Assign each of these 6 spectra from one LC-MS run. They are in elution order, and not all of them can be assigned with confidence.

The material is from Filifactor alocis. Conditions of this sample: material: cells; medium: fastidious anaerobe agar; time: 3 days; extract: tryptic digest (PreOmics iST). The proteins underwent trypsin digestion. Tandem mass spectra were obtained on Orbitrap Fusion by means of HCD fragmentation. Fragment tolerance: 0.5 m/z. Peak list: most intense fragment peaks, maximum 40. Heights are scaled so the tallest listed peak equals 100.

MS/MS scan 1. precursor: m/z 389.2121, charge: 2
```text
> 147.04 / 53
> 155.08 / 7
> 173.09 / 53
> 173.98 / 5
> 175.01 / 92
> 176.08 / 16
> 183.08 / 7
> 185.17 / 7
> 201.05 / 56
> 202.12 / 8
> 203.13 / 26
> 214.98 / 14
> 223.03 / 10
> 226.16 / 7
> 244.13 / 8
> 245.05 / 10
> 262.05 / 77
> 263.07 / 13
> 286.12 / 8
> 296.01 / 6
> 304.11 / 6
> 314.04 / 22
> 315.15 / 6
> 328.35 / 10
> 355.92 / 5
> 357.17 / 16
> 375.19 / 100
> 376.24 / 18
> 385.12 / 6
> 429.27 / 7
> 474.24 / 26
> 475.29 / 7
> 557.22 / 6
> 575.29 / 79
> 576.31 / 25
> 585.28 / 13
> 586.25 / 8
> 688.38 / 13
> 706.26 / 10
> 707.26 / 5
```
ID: AMTVLDK [99%]
Molecular formula: C33H60N8O11S
Monoisotopic mass: 776.4102 Da
Cleavages seen: 6 of 6
Order taken from the database: none
Explained peaks: 375.19 [y3]; 175.01 [a2]; 575.29 [y5]; 262.05 [y2]; 147.04 [y1]; 474.24 [y4]; 203.13 [b2]; 576.31 [y5 iso1]; 376.24 [y3 iso1]; 357.17 [y3-H2O]; 688.38 [y6-H2O]; 245.05 [y2-NH3]; 706.26 [y6]; 286.12 [b3-H2O]; 244.13 [y2-H2O]; 185.17 [b2-H2O]; 475.29 [y4 iso1]; 557.22 [y5-H2O]; 304.11 [b3]; 385.12 [b4-H2O]; 707.26 [y6 iso1]

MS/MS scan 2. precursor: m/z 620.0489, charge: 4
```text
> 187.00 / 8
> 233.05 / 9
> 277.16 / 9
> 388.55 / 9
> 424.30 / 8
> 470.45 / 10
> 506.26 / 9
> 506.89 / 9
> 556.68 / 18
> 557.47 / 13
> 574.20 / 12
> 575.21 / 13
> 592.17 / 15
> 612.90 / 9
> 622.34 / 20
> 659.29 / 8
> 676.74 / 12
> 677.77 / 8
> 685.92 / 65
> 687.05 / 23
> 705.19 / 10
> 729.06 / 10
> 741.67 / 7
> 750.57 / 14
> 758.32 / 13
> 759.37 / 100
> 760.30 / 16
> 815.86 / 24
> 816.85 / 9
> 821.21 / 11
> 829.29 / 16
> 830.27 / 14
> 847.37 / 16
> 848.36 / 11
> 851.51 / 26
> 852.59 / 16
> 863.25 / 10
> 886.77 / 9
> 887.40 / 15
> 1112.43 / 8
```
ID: EGYNQIAAIFEETAGNEREHAK [90%]
Molecular formula: C106H161N31O38
Monoisotopic mass: 2476.1619 Da
Cleavages seen: 9 of 21
Order taken from the database: E1-G2, Y3-Q5, A14-K22
Explained peaks: 759.37 [y13++]; 685.92 [y12++]; 851.51 [y15++]; 815.86 [y14++]; 622.34 [y5-H2O]; 556.68 [y10++]; 847.37 [b8]; 829.29 [b8-H2O]; 592.17 [b5]; 887.40 [y16++]; 758.32 [b7-H2O]; 575.21 [b5-NH3]; 574.20 [b5-H2O]; 705.19 [b6]; 506.26 [y9++]; 1112.43 [y10]; 187.00 [b2]; 424.30 [b8++]

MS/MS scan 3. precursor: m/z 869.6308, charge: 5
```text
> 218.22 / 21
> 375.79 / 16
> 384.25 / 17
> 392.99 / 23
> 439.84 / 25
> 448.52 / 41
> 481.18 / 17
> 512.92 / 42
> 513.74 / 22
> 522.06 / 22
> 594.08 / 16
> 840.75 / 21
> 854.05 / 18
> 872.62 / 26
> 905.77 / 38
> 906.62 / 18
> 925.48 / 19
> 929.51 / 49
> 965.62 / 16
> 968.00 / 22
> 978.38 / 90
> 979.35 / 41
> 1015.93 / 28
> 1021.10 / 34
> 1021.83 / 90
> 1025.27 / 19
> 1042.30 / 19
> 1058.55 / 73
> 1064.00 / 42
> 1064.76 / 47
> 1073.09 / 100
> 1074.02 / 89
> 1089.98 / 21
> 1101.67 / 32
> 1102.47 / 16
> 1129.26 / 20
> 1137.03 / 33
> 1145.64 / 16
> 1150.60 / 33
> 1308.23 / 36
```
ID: QHILM(+15.99)QQM(+15.99)LQEFAVNEVKPLAADVDEEERFPEETVAK [90%]
Molecular formula: C189H299N49O64S2
Monoisotopic mass: 4343.1090 Da
Cleavages seen: 11 of 36
Order taken from the database: Q1-Q6, L9-E11, N15-V17, P19-L20, A21-V35, A36-K37
Explained peaks: 1073.09 [y19++]; 978.38 [y26+++]; 929.51 [y25+++]; 1064.00 [y28+++ or y19-H2O++]; 448.52 [b7++]; 905.77 [y24+++]; 1308.23 [y23++]; 1150.60 [y30+++]; 1137.03 [y20++]; 1101.67 [y29+++]; 872.62 [y23+++]; 968.00 [y17++]; 522.06 [b8++]; 218.22 [y2]; 1042.30 [b8]; 384.25 [b6++]

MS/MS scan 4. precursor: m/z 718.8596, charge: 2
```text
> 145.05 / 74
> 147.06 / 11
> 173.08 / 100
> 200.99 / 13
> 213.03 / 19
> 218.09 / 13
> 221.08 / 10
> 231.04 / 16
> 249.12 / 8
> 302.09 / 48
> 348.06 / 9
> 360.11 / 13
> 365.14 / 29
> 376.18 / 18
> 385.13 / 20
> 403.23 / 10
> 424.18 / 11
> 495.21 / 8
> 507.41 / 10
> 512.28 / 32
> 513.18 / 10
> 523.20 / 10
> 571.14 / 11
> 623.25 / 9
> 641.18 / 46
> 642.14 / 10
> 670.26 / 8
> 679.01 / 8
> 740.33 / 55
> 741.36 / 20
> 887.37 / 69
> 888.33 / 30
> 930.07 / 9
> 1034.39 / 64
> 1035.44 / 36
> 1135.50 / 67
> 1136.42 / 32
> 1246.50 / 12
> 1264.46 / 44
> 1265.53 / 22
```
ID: TAETFFVEFFAK [99%]
Molecular formula: C71H97N13O19
Monoisotopic mass: 1435.7024 Da
Cleavages seen: 10 of 11
Order taken from the database: T1-A2
Explained peaks: 173.08 [b2]; 145.05 [a2]; 887.37 [y7]; 1135.50 [y9]; 1034.39 [y8]; 740.33 [y6]; 302.09 [b3]; 641.18 [y5]; 1264.46 [y10]; 1035.44 [y8 iso1]; 512.28 [y4]; 1136.42 [y9 iso1]; 888.33 [y7 iso1]; 365.14 [y3]; 1265.53 [y10 iso1]; 385.13 [b4-H2O]; 741.36 [y6 iso1]; 218.09 [y2]; 200.99 [y2-NH3]; 1246.50 [y10-H2O]; 147.06 [y1]; 642.14 [y5 iso1]; 403.23 [b4]; 513.18 [y4 iso1]; 623.25 [y5-H2O]; 348.06 [y3-NH3]; 495.21 [y4-NH3]

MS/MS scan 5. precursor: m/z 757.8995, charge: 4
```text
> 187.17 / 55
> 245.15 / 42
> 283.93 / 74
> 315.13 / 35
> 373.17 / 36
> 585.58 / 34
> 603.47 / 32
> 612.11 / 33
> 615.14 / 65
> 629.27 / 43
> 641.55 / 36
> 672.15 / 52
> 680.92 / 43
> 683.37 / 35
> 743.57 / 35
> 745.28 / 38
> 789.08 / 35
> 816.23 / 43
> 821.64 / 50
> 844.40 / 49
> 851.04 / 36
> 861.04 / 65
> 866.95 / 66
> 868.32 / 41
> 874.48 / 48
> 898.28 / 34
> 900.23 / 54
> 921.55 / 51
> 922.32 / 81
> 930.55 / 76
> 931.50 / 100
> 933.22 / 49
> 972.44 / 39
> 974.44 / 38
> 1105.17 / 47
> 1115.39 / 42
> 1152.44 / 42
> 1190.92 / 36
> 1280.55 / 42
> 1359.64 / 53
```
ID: VDSGLAELNNGVQLMKPFELDELLANAK [60%]; else something unlisted [40%]
Explained peaks: 930.55 [y16++]; 866.95 [y15++]; 187.17 [a2]; 1359.64 [y12]; 672.15 [b7]; 629.27 [y6]; 1115.39 [y10]

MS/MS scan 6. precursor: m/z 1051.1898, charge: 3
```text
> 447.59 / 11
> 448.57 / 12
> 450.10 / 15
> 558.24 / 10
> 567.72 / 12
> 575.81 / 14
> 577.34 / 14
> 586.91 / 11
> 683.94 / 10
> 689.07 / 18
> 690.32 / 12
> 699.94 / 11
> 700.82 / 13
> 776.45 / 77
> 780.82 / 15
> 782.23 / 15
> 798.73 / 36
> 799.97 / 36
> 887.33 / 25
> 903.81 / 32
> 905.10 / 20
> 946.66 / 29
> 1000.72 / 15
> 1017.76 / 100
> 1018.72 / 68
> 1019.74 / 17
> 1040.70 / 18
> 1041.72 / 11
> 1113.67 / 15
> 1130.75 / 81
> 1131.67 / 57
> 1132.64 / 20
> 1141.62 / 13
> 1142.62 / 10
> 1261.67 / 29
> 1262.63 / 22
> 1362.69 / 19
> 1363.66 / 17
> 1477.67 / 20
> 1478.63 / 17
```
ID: ALTEGLNVNQTQEEFDTMLNQSIESIVK [90%]
Molecular formula: C134H219N35O50S
Monoisotopic mass: 3150.5391 Da
Cleavages seen: 9 of 27
Order taken from the database: A1-V8, N9-Q10, Q12-F15, Q21-K28
Explained peaks: 1017.76 [y9]; 1130.75 [y10]; 1018.72 [y9 iso1]; 1131.67 [y10 iso1]; 798.73 [b8]; 903.81 [y8]; 1261.67 [y11]; 1262.63 [y11 iso1]; 1477.67 [y13]; 1362.69 [y12]; 1040.70 [b10]; 1478.63 [y13 iso1]; 1363.66 [y12 iso1]; 1000.72 [y9-NH3]; 1113.67 [y10-NH3 or a11]; 1141.62 [b11]; 1041.72 [b10 iso1]; 1142.62 [b11 iso1]